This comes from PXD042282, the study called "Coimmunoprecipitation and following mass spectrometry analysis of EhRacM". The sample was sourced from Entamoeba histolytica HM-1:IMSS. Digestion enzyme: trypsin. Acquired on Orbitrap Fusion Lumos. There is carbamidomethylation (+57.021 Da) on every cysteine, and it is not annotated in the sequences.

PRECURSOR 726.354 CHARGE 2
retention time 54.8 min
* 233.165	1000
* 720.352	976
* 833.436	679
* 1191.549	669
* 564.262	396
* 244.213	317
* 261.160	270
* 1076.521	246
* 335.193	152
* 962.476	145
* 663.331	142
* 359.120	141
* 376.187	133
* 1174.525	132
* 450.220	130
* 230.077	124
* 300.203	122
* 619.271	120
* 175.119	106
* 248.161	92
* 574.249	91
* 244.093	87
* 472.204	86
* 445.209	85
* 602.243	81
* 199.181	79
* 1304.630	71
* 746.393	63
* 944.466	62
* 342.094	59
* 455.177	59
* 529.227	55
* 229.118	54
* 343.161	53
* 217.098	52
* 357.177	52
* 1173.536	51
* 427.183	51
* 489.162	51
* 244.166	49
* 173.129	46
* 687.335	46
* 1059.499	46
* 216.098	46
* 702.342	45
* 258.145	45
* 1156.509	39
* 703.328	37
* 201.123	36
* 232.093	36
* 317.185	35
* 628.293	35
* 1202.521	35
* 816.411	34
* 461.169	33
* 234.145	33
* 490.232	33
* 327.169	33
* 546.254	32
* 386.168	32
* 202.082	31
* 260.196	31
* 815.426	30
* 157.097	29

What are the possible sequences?
FLDNELGVNDSTK (prob. 99%)

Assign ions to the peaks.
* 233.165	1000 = a(2)
* 720.352	976 = y(7)
* 833.436	679 = y(8)
* 1191.549	669 = y(11)
* 564.262	396 = y(5)
* 244.213	317 = unassigned
* 261.160	270 = b(2)
* 1076.521	246 = y(10)
* 335.193	152 = y(3)
* 962.476	145 = y(9)
* 663.331	142 = y(6)
* 359.120	141 = int DNE
* 376.187	133 = b(3)
* 1174.525	132 = y(11)-NH3
* 450.220	130 = y(4)
* 230.077	124 = int DN
* 300.203	122 = unassigned
* 619.271	120 = b(5)
* 175.119	106 = unassigned
* 248.161	92 = y(2)
* 574.249	91 = unassigned
* 244.093	87 = int NE
* 472.204	86 = int LDNE
* 445.209	85 = unassigned
* 602.243	81 = b(5)-NH3
* 199.181	79 = unassigned
* 1304.630	71 = y(12)
* 746.393	63 = unassigned
* 944.466	62 = y(9)-H2O
* 342.094	59 = unassigned
* 455.177	59 = unassigned
* 529.227	55 = unassigned
* 229.118	54 = int LD
* 343.161	53 = int LDN
* 217.098	52 = unassigned
* 357.177	52 = int NEL
* 1173.536	51 = y(11)-H2O
* 427.183	51 = unassigned
* 489.162	51 = unassigned
* 244.166	49 = unassigned
* 173.129	46 = unassigned
* 687.335	46 = unassigned
* 1059.499	46 = y(10)-NH3
* 216.098	46 = int NE-CO
* 702.342	45 = y(7)-H2O
* 258.145	45 = unassigned
* 1156.509	39 = unassigned
* 703.328	37 = y(7)-NH3
* 201.123	36 = int LD-CO
* 232.093	36 = unassigned
* 317.185	35 = y(3)-H2O
* 628.293	35 = unassigned
* 1202.521	35 = unassigned
* 816.411	34 = y(8)-NH3
* 461.169	33 = unassigned
* 234.145	33 = unassigned
* 490.232	33 = b(4)
* 327.169	33 = unassigned
* 546.254	32 = y(5)-H2O
* 386.168	32 = int GVND
* 202.082	31 = int DN-CO
* 260.196	31 = unassigned
* 815.426	30 = y(8)-H2O
* 157.097	29 = int GV

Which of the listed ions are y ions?
y2, y3, y4, y5, y6, y7, y8, y9, y10, y11 and y12.

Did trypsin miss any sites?
No.

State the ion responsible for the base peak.
The identity of the m/z 233.165 peak is a(2): the first 2 residues (FL), charge 1+, minus CO.

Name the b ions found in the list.
b2, b3, b4 and b5.